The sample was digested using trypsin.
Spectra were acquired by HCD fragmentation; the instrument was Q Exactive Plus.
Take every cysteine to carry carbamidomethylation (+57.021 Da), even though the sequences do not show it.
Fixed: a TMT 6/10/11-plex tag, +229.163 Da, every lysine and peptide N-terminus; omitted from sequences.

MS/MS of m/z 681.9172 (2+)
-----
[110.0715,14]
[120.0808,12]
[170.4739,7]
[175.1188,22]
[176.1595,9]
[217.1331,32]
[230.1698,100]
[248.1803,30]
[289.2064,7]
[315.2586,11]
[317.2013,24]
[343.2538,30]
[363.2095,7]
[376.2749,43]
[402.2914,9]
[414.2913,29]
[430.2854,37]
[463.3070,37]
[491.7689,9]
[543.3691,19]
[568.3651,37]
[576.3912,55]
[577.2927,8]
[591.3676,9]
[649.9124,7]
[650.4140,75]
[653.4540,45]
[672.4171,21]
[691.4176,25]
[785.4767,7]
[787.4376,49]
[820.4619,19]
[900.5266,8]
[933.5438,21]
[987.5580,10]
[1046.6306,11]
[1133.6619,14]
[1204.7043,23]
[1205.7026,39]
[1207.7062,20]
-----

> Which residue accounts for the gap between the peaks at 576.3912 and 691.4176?
The two peaks differ by 115.0264; this matches aspartate (D), residue mass 115.0269.

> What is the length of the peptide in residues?
8 amino acid residues.

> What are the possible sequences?
  SILEDISK (high)

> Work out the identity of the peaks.
230.1698 cleaved tag
289.2064 a1
317.2013 b1
376.2749 y1
402.2914 a2
430.2854 b2
463.3070 y2
543.3691 b3
576.3912 y3
672.4171 b4
691.4176 y4
787.4376 b5
820.4619 y5
900.5266 b6
933.5438 y6
987.5580 b7
1046.6306 y7